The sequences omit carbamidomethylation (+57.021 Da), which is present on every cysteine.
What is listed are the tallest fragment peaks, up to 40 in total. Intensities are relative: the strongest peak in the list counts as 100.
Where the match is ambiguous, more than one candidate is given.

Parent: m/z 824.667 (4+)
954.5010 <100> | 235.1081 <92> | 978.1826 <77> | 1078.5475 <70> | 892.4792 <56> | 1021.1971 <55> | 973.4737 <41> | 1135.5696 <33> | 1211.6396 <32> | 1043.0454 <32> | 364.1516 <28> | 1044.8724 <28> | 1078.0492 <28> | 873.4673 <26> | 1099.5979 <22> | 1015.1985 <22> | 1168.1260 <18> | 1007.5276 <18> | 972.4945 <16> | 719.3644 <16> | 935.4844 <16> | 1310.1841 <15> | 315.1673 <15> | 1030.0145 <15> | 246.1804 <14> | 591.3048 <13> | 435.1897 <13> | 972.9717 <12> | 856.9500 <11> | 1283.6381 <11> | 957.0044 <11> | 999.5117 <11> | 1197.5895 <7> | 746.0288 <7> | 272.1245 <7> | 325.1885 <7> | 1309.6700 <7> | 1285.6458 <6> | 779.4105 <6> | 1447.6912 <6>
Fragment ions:
246.1804: y2
591.3048: y5
856.9500: y14++
957.0044: y16++
1007.5276: y17++
1043.0454: y18++
1099.5979: y19++
1168.1260: y20++
1211.6396: y21++
873.4673: y23+++
892.4792: y24+++
935.4844: y25+++
954.5010: y26+++
978.1826: y27+++
1021.1971: y28+++
1044.8724: y29+++
235.1081: b2
364.1516: b3
435.1897: b4
1135.5696: y10-NH3
272.1245: AEA internal
Rank 1: YAEAGEGPVSHLATTVLQRYDVSFITDEVK
ID confidence: firm
Mods: none
Molecular formula: C147H227N37O49
Calculated monoisotopic mass: 3294.6408 Da
Share of listed intensity explained: 69%
Cleavages seen: 16 of 29
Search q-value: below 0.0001
Taxon: Mus musculus
Neutral mass: 3294.639 Da
Order taken from the database: P8-V9, T15-V16, L17-I25, T26-E28, V29-K30

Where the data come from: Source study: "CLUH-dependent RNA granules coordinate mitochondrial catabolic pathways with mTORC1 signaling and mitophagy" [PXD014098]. This one is from Mus musculus. Experimental condition: material: primary hepatocytes; genotype: liver-specific Cluh knockout. The enzyme used for digestion was trypsin. Setup: Q Exactive, HCD.